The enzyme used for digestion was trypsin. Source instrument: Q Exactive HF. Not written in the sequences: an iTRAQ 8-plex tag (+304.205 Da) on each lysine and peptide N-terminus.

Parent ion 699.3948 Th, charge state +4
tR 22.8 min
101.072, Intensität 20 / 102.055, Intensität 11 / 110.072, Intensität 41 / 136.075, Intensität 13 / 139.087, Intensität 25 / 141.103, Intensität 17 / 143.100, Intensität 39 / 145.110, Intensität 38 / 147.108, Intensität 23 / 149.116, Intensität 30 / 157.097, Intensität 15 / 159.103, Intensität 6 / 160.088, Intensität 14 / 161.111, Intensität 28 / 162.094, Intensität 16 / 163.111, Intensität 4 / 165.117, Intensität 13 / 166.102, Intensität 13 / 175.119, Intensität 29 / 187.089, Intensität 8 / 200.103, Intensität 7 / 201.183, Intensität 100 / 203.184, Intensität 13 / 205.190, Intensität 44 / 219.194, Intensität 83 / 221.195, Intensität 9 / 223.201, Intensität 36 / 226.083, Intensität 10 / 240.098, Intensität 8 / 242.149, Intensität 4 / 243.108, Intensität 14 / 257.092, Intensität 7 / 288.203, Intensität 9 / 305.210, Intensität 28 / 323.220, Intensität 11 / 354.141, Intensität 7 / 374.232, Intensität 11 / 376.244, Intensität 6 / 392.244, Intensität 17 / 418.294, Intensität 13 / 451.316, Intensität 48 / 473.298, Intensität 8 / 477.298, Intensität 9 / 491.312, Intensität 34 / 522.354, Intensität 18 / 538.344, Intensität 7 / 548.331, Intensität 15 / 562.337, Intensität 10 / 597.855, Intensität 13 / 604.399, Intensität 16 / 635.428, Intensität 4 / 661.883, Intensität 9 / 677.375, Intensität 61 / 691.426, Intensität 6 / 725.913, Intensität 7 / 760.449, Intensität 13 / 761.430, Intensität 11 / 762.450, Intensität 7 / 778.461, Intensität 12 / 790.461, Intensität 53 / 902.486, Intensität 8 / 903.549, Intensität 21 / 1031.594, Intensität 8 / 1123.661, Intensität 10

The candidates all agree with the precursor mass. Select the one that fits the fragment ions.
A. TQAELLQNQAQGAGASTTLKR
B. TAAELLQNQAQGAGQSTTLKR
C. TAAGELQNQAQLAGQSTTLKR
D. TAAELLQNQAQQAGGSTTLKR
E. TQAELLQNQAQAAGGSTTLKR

Select D (TAAELLQNQAQQAGGSTTLKR). Per candidate, the matched b and y ions number 1 for A, 11 for B, 4 for C, 13 for D and 4 for E.

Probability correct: 0.99
Explained peaks: 101.072 (immonium Q), 102.055 (immonium E), 175.119 (y1), 305.210 (intact tag), 477.298 (b2), 548.331 (b3), 562.337 (y8++), 597.855 (y9++), 661.883 (y10++), 677.375 (b4), 725.913 (y11++), 761.430 (y12++), 790.461 (b5), 903.549 (b6), 1031.594 (b7), 1123.661 (y8)